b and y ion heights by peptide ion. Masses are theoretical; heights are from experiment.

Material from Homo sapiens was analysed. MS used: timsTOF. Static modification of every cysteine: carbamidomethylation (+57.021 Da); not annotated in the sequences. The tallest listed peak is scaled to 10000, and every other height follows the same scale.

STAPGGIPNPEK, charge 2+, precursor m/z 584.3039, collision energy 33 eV
{357.177, 10000} b4,
{584.304, 8149} y5,
{697.388, 8613} y6,
{811.431, 1852} y8,
{908.484, 7407} y9,
{1021.495, 5928} b11

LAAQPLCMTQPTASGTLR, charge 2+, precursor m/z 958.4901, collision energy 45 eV
{256.166, 7622} b3,
{384.224, 6533} b4,
{481.277, 7524} b5,
{533.304, 5840} y5,
{594.361, 10000} b6,
{705.389, 3267} y7,
{802.442, 9404} y8,
{930.500, 1881} y9,
{1031.548, 4158} y10,
{1114.538, 5645} b10,
{1162.589, 3960} y11,
{1322.619, 2773} y12,
{1532.756, 4060} y14

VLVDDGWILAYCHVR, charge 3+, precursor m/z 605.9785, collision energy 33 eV
{286.142, 3899} y4++,
{571.277, 3523} y4,
{609.316, 8115} y9++,
{734.340, 6982} y5,
{752.854, 5474} y12++,
{805.377, 6099} y6,
{898.467, 4465} b8,
{918.461, 10000} y7,
{1031.546, 1572} y8,
{1217.625, 2957} y9

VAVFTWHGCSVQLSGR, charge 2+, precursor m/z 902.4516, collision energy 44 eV
{270.181, 10000} b3,
{432.257, 2000} y4,
{518.297, 7905} b5,
{560.315, 6475} y5,
{659.383, 8188} y6,
{704.377, 5522} b6,
{746.416, 2761} y7,
{841.436, 7144} b7,
{898.457, 4189} b8,
{906.446, 5430} y8,
{963.468, 6094} y9,
{1058.488, 6382} b9,
{1100.527, 5522} y10

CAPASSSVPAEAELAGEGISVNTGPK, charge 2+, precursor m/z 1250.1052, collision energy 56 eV
{329.128, 4856} b3,
{516.278, 3901} y5,
{574.229, 2283} b6,
{615.346, 1162} y6,
{661.261, 1453} b7,
{702.378, 2490} y7,
{760.329, 10000} b8,
{815.462, 1204} y8,
{857.382, 415} b9,
{872.484, 955} y9,
{928.419, 2739} b10,
{1058.548, 3362} y11,
{1129.585, 1619} y12,
{1257.542, 955} b13,
{1441.663, 374} b15,
{1442.749, 3030} y15

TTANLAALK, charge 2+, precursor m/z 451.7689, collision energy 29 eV
{260.197, 9531} y2,
{331.234, 5513} y3,
{388.183, 6821} b4,
{402.271, 5796} y4,
{515.355, 9624} y5,
{572.304, 4861} b6,
{643.341, 10000} b7

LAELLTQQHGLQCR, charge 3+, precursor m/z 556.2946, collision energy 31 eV
{314.171, 4792} b3,
{335.150, 6807} y2,
{385.690, 2781} y6++,
{463.208, 5269} y3,
{513.749, 6392} y8++,
{564.272, 7339} y9++,
{576.292, 3491} y4,
{620.814, 9702} y10++,
{633.314, 10000} y5,
{677.356, 4438} y11++,
{741.878, 6924} y12++,
{746.883, 3728} b13++,
{770.373, 8760} y6,
{777.396, 4438} y13++,
{898.431, 4971} y7,
{1026.490, 1656} y8,
{1127.537, 3254} y9

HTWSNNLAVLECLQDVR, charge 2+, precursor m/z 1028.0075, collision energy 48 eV
{274.187, 6543} y2,
{425.193, 5801} b3,
{517.273, 9385} y4,
{626.268, 8765} b5,
{740.311, 9751} b6,
{853.395, 5679} b7,
{919.430, 10000} y7,
{924.432, 3828} b8,
{1032.514, 4939} y8,
{1202.620, 10000} y10